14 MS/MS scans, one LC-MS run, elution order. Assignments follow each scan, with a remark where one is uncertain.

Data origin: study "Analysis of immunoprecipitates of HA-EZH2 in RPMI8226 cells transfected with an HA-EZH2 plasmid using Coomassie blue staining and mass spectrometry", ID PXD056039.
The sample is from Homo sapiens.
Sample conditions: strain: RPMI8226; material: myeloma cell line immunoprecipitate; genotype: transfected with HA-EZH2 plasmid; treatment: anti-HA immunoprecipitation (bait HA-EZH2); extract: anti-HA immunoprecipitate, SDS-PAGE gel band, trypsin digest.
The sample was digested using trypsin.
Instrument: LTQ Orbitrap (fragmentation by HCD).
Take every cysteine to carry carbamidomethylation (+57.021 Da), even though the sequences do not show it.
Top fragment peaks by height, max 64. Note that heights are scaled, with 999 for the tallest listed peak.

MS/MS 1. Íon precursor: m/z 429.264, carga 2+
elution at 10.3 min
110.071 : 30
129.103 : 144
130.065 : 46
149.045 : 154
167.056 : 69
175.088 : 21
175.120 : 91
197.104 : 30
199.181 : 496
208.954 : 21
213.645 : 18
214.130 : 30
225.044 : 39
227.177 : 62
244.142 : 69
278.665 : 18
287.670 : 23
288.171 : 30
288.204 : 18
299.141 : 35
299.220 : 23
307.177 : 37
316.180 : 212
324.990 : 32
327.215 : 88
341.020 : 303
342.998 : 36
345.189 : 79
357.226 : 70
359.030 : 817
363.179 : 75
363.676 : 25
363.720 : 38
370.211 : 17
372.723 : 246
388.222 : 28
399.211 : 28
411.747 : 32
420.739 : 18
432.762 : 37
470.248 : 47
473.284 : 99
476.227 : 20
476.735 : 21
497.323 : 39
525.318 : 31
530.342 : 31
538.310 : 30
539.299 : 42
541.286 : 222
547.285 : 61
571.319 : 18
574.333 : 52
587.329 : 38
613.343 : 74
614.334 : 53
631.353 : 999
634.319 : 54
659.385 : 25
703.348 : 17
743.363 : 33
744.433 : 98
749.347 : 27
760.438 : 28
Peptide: LLGAASGLR 35% or LLEAQKR 15% or another sequence or form 50%
More than one sequence is compatible with the scan.
Fragment assignments (top candidate): y1 (175.120); a2 (199.181); b2 (227.177); y6-18^2 (278.665); y6^2 (287.670); y2 (288.204); y7-18^2 (307.177); y7^2 (316.180); y3-18 (327.215); y8-18^2 (363.720); y8^2 (372.723); y6 (574.333); y7-18 (613.343); y7 (631.353); y8 (744.433)
Looks chimeric with: RLSPATENKLR (3+), giving b3 (357.226); b5 (525.318); y4 (530.342); y5 (659.385); y6 (760.438)

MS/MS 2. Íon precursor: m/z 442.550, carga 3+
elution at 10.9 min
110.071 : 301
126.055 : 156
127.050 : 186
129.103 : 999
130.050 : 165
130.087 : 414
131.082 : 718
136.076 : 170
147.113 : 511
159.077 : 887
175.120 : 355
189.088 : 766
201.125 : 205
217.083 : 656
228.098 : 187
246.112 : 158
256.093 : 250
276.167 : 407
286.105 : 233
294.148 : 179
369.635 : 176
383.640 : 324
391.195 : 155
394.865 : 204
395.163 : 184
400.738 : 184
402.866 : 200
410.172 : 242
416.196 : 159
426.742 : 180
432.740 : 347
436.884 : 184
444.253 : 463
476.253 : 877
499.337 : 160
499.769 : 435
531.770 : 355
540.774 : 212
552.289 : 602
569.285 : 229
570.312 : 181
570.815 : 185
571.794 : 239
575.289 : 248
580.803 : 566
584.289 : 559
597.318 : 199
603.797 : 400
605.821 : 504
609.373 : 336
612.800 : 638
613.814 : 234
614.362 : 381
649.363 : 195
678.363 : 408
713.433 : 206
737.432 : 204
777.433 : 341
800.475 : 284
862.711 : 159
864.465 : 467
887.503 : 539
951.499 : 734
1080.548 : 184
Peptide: TGSESSVDRLM[Oxidation]K 99%
Fragment assignments: y1-18 (129.103); y1-17 (130.087); a2 (131.082); y1 (147.113); b2 (159.077); b3-18 (228.098); b3 (246.112); y2 (294.148); y7-64^2 (400.738); y7^2 (432.740); y8-64^2 (444.253); y8^2 (476.253); y4-64 (499.337); y9-18^2 (531.770); y9^2 (540.774); y10-64^2 (552.289); y10-18^2 (575.289); y11-64^2 (580.803); y10^2 (584.289); y11-18^2 (603.797); y11^2 (612.800); y5-64 (614.362); y5 (678.363); y6-64 (713.433); y6 (777.433); y7 (864.465); y8-64 (887.503); y8 (951.499); y9 (1080.548)

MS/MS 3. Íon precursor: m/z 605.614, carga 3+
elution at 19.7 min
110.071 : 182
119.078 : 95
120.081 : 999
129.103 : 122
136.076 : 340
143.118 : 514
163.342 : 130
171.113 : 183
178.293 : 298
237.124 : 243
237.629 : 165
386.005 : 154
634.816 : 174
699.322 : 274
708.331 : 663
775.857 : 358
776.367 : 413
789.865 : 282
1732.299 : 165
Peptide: AVQIHHDTQHTM[Oxidation]YFA 90%
Fragment assignments: imm. H (110.071); imm. F (120.081); imm. Y (136.076); a2 (143.118); b2 (171.113); y2 (237.124); b11^2 (634.816); b12-18^2 (699.322); b12^2 (708.331); b13^2 (789.865)

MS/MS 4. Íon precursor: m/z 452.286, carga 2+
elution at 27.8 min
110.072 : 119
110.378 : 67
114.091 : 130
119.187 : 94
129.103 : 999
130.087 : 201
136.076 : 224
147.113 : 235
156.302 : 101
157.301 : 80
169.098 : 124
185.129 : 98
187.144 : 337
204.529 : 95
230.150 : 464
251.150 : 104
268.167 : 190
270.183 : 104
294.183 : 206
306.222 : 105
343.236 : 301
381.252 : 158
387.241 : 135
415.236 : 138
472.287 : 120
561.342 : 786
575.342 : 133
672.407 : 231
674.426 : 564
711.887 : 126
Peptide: TKIPAVFK 70% or another sequence or form 30%
Fragment assignments: y1-18 (129.103); y1-17 (130.087); y1 (147.113); int PA (169.098); b2 (230.150); int PAV (268.167); y2 (294.183); b3 (343.236); int IPAV (381.252); int PAVF (415.236); y5 (561.342); y6 (674.426)

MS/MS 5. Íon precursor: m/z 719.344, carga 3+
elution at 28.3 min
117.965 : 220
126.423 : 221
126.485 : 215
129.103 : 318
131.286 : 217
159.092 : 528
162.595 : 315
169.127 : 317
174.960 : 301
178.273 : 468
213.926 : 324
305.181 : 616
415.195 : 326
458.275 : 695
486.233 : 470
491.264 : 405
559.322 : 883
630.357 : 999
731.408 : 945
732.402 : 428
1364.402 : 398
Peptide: EAGLSQSHDDLSNATATPSVR 60% or another sequence or form 40%
Fragment assignments: y4 (458.275); y5 (559.322); y6 (630.357); y7 (731.408)

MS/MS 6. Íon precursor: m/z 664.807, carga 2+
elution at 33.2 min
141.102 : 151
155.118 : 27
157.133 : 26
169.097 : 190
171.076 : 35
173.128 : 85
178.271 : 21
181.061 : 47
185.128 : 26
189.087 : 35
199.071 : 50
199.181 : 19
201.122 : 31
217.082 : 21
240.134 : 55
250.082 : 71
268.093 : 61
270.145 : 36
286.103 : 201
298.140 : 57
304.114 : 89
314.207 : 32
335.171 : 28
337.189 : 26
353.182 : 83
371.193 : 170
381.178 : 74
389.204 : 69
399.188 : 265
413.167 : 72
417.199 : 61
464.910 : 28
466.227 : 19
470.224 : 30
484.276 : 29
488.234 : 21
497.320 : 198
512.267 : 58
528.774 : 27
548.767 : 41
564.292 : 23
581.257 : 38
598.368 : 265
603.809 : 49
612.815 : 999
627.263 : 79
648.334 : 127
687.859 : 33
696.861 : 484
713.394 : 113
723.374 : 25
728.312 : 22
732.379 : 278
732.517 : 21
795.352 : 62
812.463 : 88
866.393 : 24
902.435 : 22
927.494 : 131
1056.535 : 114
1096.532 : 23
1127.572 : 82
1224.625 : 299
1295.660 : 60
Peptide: [Gln->pyro-Glu]-QSDIQNLNEER 60% or another sequence or form 40%
Fragment assignments: a2 (171.076); b2-18 (181.061); b2 (199.071); a3 (286.103); y7 (902.435)

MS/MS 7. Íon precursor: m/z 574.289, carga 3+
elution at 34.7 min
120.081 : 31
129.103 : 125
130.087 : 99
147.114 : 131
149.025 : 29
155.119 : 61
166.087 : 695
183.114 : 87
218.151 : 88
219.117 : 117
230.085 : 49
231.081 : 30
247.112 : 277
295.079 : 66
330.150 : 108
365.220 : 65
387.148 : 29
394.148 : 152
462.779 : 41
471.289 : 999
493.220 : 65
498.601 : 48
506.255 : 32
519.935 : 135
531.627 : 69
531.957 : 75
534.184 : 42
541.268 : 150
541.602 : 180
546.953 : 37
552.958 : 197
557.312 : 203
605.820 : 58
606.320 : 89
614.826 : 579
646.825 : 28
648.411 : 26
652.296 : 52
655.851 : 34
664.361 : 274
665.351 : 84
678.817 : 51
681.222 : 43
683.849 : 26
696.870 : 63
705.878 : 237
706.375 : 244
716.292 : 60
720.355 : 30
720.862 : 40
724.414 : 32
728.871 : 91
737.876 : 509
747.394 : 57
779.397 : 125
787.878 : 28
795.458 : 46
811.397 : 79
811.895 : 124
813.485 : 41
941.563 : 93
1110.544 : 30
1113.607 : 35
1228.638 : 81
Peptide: not identified

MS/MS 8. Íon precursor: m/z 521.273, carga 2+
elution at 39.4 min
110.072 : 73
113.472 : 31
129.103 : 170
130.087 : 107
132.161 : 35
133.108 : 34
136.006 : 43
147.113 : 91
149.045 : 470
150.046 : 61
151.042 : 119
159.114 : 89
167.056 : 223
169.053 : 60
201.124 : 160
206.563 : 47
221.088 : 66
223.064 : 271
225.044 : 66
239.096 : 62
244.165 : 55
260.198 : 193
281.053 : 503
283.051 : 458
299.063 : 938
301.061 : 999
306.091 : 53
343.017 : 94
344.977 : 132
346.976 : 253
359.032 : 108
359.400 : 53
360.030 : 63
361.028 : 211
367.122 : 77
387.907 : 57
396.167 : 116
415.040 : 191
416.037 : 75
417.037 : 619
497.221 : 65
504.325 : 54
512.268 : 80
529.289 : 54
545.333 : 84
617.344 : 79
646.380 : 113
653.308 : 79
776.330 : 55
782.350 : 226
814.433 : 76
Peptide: [Gln->pyro-Glu]-QFHTGVEIK 90%
Fragment assignments: imm. H (110.072); y1-18 (129.103); y1-17 (130.087); y1 (147.113); y2 (260.198); b3 (396.167); b4 (497.221); p-18^2 (512.268); y5 (545.333); y6 (646.380); b6 (653.308); b7 (782.350)

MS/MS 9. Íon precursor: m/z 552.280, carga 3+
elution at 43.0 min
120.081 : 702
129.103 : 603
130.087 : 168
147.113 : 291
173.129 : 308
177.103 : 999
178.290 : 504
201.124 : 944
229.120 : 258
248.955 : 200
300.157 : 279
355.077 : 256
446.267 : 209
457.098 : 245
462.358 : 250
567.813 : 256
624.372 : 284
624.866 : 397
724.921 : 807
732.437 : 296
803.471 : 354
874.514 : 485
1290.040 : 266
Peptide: not identified

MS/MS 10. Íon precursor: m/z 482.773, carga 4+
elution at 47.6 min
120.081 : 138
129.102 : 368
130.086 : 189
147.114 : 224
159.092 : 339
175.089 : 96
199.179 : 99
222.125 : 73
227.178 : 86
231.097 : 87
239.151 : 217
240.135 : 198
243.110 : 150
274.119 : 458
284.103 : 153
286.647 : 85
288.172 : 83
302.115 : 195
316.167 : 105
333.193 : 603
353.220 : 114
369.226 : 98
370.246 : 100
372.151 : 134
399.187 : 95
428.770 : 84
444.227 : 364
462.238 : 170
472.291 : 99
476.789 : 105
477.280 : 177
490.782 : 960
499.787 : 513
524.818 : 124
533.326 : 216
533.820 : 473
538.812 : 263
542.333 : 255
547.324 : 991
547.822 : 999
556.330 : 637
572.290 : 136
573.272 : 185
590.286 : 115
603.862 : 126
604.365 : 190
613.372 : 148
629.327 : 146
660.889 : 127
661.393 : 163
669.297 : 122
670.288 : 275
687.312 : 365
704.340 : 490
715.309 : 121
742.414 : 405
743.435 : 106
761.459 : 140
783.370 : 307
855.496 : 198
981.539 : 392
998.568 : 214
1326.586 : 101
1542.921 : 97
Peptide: QKILERTEILNQEWK 99%
Fragment assignments: b2-18^2 (120.081); y1-18 (129.102); y1-17 (130.086); y1 (147.114); imm. W (159.092); int IL-28 (199.179); int IL (227.178); int TE (231.097); b2-18 (239.151); b2-17 (240.135); int NQ (243.110); y4-18^2 (286.647); y2-17 (316.167); y2 (333.193); b3-17 (353.220); b3 (370.246); int NQE (372.151); y3-18 (444.227); y3 (462.238); b8-18^2 (490.782); b8^2 (499.787); b9-18^2 (547.324); b9-17^2 (547.822); b9^2 (556.330); y4-18 (572.290); y4-17 (573.272); b10-18^2 (603.862); b10-17^2 (604.365); b11-18^2 (660.889); b11-18^2+i (661.393); y5-17 (687.312); y5 (704.340); b8-17 (981.539); b8 (998.568)

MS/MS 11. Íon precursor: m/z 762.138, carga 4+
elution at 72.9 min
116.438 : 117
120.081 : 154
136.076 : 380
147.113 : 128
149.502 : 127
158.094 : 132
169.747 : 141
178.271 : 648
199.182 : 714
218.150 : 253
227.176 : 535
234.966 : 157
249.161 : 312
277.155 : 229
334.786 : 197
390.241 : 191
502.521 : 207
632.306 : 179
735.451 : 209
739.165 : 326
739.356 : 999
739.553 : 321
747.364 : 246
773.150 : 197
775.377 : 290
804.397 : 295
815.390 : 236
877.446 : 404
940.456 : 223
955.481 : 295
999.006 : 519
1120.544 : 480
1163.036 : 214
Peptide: LLYLTTTNESGVFITGHRGQPYTYDAK 90%
Fragment assignments: imm. F (120.081); imm. Y (136.076); y1 (147.113); a2 (199.182); y2 (218.150); b2 (227.176); int LY-28 (249.161); int LY (277.155); b3 (390.241); y13^2 (747.364); y15^2 (877.446); y25^3 (940.456); y17^2 (955.481); y18^2 (999.006); y20^2 (1120.544)

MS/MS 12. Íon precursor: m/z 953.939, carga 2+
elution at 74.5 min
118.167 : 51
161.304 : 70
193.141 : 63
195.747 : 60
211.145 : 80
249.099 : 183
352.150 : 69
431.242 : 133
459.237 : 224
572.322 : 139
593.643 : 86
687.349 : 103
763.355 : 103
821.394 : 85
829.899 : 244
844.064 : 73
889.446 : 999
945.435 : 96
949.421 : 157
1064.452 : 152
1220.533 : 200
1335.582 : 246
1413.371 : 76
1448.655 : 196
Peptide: [Gln->pyro-Glu]-QHPLLDGVDGECPFPSR 90%
Fragment assignments: int PL (211.145); b2 (249.099); a4 (431.242); b4 (459.237); b5 (572.322); b6 (687.349); y6 (763.355); y15-17^2 (821.394); y15^2 (829.899); p-17^2 (945.435); y8 (949.421); y9 (1064.452); y11 (1220.533); y13 (1448.655)

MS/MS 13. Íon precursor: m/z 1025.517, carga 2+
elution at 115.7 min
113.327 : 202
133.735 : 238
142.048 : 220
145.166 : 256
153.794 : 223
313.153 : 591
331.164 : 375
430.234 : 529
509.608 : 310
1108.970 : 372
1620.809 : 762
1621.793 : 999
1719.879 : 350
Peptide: TTQVPQFILDDFIQNDR 60% or another sequence or form 40%
Fragment assignments: b3-18 (313.153); b3 (331.164); b4 (430.234); y13 (1620.809); y14 (1719.879)

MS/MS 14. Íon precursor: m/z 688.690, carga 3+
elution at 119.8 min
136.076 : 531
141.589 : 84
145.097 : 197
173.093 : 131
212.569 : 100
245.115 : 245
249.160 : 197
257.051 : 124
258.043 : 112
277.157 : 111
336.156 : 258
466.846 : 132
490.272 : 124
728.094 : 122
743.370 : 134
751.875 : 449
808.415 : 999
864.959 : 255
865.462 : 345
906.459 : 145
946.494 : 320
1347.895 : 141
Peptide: TAYILQAVESAWEGVDRR 60% or another sequence or form 40%
Fragment assignments: imm. Y (136.076); a2 (145.097); b2 (173.093); int YI-28 (249.160); int YI (277.157); b3 (336.156); y13^2 (751.875); y14^2 (808.415); y15^2 (864.959); y15^2+i (865.462); y16^2 (946.494)